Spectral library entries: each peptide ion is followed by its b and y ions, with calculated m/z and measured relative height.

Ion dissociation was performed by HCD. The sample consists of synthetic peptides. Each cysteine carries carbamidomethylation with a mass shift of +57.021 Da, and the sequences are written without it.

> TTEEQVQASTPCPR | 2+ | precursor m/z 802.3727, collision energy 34
175.119/11 = y1
203.103/12 = b2
272.172/10 = y2
332.145/7 = b3
432.202/2 = y3
461.188/12 = b4
529.255/44 = y4
589.246/11 = b5
630.303/19 = y5
688.315/7 = b6
717.335/47 = y6
788.372/61 = y7
816.373/1 = b7
887.411/2 = b8
916.431/100 = y8
1015.499/57 = y9
1143.557/25 = y10
1272.600/16 = y11
1401.643/8 = y12

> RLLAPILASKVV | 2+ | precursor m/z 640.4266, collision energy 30
118.086/3 = y1
217.155/7 = y2
332.729/2 = b6++
345.250/6 = y3
389.271/15 = b7++
424.789/12 = b8++
432.282/6 = y4
454.314/10 = b4
468.305/5 = b9++
503.319/3 = y5
532.353/8 = b10++
581.887/100 = b11++
616.403/2 = y6
664.450/21 = b6
777.535/27 = b7
848.572/51 = b8
935.604/62 = b9
1063.699/16 = b10

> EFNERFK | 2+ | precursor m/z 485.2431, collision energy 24
147.113/19 = y1
277.118/19 = b2
290.166/2 = y4++
294.181/10 = y2
347.188/22 = y5++
391.161/3 = b3
420.722/67 = y6++
450.282/28 = y3
520.204/2 = b4
579.325/24 = y4
676.305/4 = b5
693.368/100 = y5
823.373/17 = b6
840.436/7 = y6

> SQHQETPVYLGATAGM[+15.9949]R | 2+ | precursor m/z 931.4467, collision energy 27
175.119/7 = y1
353.157/39 = b3
379.176/5 = y3
450.213/5 = y4
481.215/32 = b4
551.261/10 = y5
610.258/39 = b5
679.319/25 = y7
711.306/60 = b6
792.403/35 = y8
808.358/4 = b7
823.901/100 = y15++
907.427/17 = b8
955.467/19 = y9
1070.490/8 = b9
1151.588/97 = y11
1183.574/15 = b10
1252.635/35 = y12
1311.633/5 = b12
1381.678/32 = y13
1509.737/23 = y14
1646.796/4 = y15

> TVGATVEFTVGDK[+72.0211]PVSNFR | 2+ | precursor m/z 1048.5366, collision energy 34
175.119/48 = y1
201.123/46 = b2
258.145/28 = b3
322.187/11 = y2
329.182/17 = b4
523.262/23 = y4
719.383/56 = y6
919.500/100 = y7
1034.526/18 = y8
1091.548/88 = y9
1190.616/51 = y10
1291.664/51 = y11
1438.733/47 = y12
1567.775/40 = y13
1666.844/17 = y14